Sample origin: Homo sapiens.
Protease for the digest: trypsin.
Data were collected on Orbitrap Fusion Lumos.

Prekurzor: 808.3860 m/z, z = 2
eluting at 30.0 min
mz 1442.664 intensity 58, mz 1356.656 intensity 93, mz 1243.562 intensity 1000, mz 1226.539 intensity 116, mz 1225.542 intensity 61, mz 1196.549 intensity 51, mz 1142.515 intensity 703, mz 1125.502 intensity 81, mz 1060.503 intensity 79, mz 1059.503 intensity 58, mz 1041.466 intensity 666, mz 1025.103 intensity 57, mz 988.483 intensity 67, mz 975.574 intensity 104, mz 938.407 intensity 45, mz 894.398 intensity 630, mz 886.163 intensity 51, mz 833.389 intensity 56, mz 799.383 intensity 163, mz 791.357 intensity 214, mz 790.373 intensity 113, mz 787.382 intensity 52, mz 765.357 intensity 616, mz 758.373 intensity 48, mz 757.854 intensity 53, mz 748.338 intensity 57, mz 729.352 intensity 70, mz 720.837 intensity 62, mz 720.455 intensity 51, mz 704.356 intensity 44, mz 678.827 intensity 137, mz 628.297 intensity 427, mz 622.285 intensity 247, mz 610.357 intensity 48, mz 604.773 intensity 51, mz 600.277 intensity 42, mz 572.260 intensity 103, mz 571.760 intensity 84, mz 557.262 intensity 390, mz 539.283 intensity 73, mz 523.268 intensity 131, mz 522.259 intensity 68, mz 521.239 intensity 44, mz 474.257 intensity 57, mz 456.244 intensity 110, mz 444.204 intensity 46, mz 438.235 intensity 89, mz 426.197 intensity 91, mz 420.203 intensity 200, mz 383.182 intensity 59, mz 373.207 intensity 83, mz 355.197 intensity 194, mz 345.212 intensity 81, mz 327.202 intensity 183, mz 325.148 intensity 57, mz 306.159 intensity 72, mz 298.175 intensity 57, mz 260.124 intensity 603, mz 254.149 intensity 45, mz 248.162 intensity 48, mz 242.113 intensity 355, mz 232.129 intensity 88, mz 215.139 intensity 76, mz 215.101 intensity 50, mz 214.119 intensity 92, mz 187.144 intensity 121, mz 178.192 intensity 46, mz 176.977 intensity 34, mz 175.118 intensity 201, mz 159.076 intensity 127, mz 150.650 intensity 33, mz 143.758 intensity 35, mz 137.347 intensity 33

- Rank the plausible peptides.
  TGTITTFEHAHNMR
Confidence: 0.99

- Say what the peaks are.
  159.076	b2
175.118	y1
187.144	int. TI-CO
215.139	int. TI
232.129	a3
242.113	b3-H2O
260.124	b3
306.159	y2
345.212	a4
355.197	b4-H2O
373.207	b4
420.203	y3
456.244	b5-H2O
474.257	b5
521.239	y8^2
557.262	y4
571.760	y9^2
572.260	y9^2+i
622.285	y10^2
628.297	y5
678.827	y11^2
704.356	b7-H2O
720.837	y12-NH3^2
729.352	y12^2
748.338	y6-NH3
757.854	y13^2
765.357	y6
799.383	parent-H2O^2
894.398	y7
988.483	b9
1041.466	y8
1059.503	b10
1142.515	y9
1225.542	y10-H2O
1226.539	y10-NH3
1243.562	y10
1356.656	y11